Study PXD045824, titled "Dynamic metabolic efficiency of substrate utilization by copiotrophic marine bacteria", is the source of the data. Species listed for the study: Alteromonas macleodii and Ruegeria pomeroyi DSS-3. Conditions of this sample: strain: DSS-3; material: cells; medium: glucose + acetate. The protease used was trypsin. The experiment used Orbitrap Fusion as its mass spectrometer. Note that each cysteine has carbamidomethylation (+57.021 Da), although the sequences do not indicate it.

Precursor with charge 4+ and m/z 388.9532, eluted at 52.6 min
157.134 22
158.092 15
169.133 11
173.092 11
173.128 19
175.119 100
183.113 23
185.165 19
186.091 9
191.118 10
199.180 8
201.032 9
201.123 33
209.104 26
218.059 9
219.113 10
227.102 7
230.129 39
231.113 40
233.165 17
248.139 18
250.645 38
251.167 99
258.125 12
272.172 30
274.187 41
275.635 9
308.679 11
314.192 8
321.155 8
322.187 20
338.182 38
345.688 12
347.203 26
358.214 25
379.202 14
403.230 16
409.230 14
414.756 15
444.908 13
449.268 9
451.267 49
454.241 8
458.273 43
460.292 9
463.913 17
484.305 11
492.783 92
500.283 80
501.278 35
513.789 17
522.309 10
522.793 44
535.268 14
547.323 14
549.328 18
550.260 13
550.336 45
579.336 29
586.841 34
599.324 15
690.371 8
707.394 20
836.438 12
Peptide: YGCKESLVDGIRR - 99%
Modifications: only the fixed ones
Theoretical neutral mass: 1551.7828 Da
Error: +0.6 ppm
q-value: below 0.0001
Peaks accounted for:
157.134 22 none
158.092 15 y1-NH3
169.133 11 none
173.092 11 none
173.128 19 none
175.119 100 y1
183.113 23 none
185.165 19 none
186.091 9 none
191.118 10 none
199.180 8 none
201.032 9 none
201.123 33 none
209.104 26 none
218.059 9 none
219.113 10 none
227.102 7 none
230.129 39 none
231.113 40 none
233.165 17 none
248.139 18 none
250.645 38 none
251.167 99 y4 2+
258.125 12 none
272.172 30 none
274.187 41 none
275.635 9 none
308.679 11 y5 2+
314.192 8 y2-NH3
321.155 8 none
322.187 20 none
338.182 38 none
345.688 12 none
347.203 26 none
358.214 25 y6 2+
379.202 14 none
403.230 16 none
409.230 14 none
414.756 15 y7 2+
444.908 13 y11 3+
449.268 9 y8-H2O 2+
451.267 49 none
454.241 8 none
458.273 43 y8 2+
460.292 9 none
463.913 17 y12 3+
484.305 11 none
492.783 92 none
500.283 80 none
501.278 35 none
513.789 17 y9-H2O 2+
522.309 10 none
522.793 44 y9 2+
535.268 14 none
547.323 14 none
549.328 18 none
550.260 13 none
550.336 45 none
579.336 29 none
586.841 34 y10 2+
599.324 15 y5-NH3
690.371 8 none
707.394 20 none
836.438 12 none
Looks chimeric with: IFAEQGLHPR [z=3] - 272.172 y2; 409.230 y3; 579.336 y5; 707.394 y6; 836.438 y7